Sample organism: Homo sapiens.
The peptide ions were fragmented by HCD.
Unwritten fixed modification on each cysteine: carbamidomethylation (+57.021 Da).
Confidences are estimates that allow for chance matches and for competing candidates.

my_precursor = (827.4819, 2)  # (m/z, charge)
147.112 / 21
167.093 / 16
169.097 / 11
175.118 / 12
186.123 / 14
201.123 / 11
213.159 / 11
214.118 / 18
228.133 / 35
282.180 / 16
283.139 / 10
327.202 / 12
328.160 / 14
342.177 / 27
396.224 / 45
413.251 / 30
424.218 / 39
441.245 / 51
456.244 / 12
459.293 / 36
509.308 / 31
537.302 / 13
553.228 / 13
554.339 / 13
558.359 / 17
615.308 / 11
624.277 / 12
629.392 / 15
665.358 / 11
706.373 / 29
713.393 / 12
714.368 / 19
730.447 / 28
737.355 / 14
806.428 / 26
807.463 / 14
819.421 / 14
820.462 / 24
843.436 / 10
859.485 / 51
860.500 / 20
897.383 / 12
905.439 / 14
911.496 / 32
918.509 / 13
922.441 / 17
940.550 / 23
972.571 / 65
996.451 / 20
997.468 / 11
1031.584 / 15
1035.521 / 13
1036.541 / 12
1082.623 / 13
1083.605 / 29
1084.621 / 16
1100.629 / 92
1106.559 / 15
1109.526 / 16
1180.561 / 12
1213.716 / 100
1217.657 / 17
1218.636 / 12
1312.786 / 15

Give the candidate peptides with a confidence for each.
GGLNVIQLETAVGAAIK
Certainty: near certain, 99%

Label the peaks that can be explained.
{"y1": 147.112, "internal-NV-CO": 186.123, "internal-VI": 213.159, "internal-NV": 214.118, "b3": 228.133, "internal-LNV": 327.202, "b4": 342.177, "a5": 413.251, "b5-NH3": 424.218, "b5": 441.245, "y5": 459.293, "b6-NH3": 537.302, "y6": 558.359, "y7": 629.392, "b7-NH3": 665.358, "y8": 730.447, "y9": 859.485, "y10": 972.571, "y11-H2O": 1082.623, "y11-NH3": 1083.605, "y11": 1100.629, "y12": 1213.716, "y13": 1312.786}

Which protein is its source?
UTP--glucose-1-phosphate uridylyltransferase (UGP2, Q16851), residues 361 to 377.